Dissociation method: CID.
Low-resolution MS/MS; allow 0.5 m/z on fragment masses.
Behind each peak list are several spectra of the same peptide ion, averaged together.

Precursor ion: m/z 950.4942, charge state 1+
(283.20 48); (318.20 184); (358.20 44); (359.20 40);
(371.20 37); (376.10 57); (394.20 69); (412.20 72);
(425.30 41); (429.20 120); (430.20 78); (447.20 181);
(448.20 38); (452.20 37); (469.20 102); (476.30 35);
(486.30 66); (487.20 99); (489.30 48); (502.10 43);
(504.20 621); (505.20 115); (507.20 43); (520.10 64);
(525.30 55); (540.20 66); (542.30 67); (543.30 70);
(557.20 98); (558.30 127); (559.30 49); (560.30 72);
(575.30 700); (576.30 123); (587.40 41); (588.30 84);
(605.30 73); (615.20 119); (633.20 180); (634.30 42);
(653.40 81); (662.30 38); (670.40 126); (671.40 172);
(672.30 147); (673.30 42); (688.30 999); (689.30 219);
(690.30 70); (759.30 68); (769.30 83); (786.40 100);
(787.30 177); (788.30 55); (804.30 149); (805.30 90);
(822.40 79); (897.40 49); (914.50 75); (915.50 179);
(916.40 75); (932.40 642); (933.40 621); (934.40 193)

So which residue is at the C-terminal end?
Lysine (K).

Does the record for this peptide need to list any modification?
The answer is no.

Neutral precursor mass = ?
Take the m/z, subtract 1.00728, multiply what remains by 1, and you get 949.487 Da.

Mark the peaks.
y3 +GNK: 318.20
y6 +AGE: 575.30
y7 +L: 688.30
y8 +V: 787.30
b6: 633.20
b8 +GN: 804.30
y6-18: 557.20
y8-18: 769.30
b6-18: 615.20
b8-18: 786.40
b4-18 or y4-18: 429.20
b4 or y4: 447.20
y5-17 or b5-17: 487.20
y5 or b5: 504.20
prec-18: 932.40
y6 M+1: 576.30
b6 M+1: 634.30
y7 M+1: 689.30
y8 M+1: 788.30
b8 M+1: 805.30

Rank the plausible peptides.
YVLAGEGNK
How sure: almost certain
Could also be: none close

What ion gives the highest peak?
The peak at m/z 688.30 is assigned to y7, which represents the last 7 residues (LAGEGNK), charge 1+.

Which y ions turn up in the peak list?
y3, y6, y7 and y8.

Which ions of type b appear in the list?
b6 and b8.

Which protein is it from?
Enolase (eno, P0A6P9), residues 258 to 266.